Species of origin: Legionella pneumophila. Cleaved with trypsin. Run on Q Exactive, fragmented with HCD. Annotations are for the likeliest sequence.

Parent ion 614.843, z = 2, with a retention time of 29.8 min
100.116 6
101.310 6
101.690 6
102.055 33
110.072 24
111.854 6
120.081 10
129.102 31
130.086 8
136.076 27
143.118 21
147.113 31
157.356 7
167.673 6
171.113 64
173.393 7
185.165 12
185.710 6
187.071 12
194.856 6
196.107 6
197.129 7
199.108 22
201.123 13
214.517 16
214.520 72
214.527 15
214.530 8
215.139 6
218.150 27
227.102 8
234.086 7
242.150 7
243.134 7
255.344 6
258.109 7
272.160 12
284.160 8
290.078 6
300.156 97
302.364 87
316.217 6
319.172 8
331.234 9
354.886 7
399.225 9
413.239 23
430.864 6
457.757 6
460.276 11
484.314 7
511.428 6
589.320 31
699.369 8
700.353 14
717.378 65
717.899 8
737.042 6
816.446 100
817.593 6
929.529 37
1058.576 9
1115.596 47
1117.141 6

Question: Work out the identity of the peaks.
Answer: 816.446 y7; 300.156 b3; 717.378 y6; 171.113 b2; 1115.596 y10; 929.529 y8; 102.055 immonium E; 147.113 y1; 129.102 y1-H2O; 589.320 y5; 218.150 y2; 413.239 b4; 143.118 a2; 700.353 y6-NH3; 201.123 y2-NH3; 187.071 GE internal; 272.160 a3; 460.276 y4; 331.234 y3; 399.225 GELV internal; 1058.576 y9; 130.086 y1-NH3; 699.369 y6-H2O; 243.134 EL internal; 258.109 QE internal; 215.139 EL-CO internal

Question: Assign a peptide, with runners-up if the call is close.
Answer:
* LGELVQEELAK (confidence 0.99)

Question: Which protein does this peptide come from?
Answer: Nitric oxide reductase (JBK99_06245, A0AAN5Q3D0), residues 129 to 139 (other genes whose proteins hold it: 2).

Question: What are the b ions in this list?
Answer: b2, b3 and b4.

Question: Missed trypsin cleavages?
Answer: Count: 0.

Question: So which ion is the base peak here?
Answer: The ion observed at m/z 816.446 is y7. It represents the last 7 residues (VQEELAK), charge 1+.